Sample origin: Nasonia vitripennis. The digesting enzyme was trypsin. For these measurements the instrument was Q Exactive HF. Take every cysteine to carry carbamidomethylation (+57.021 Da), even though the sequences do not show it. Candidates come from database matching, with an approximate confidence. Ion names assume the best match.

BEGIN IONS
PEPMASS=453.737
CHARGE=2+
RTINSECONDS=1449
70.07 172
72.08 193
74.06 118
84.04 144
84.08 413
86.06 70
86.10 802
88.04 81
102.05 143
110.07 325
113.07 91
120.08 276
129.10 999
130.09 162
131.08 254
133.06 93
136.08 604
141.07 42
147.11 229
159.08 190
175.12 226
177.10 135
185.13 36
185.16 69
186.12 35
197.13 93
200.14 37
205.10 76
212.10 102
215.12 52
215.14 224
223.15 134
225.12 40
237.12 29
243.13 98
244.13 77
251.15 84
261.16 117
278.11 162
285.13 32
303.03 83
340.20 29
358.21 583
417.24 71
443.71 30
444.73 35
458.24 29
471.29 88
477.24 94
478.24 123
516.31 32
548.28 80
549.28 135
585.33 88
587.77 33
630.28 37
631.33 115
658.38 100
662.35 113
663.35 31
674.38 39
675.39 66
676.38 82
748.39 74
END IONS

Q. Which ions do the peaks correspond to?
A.
70.07	Imm-P
74.06	Imm-T
84.08	Imm-K-NH3
86.10	Imm-L/I
129.10	y1-H2O
130.09	y1-NH3
131.08	a2
136.08	Imm-Y
141.07	b2-H2O
147.11	y1
159.08	b2
244.13	y2-NH3
261.16	y2
340.20	y3-H2O
358.21	y3
444.73	prec-H2O²⁺
471.29	y4
585.33	y5
748.39	y6

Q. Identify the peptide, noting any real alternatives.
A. {"GTYNIPNK": 0.99}

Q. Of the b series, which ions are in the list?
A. b2.

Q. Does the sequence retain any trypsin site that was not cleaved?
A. The peptide contains none.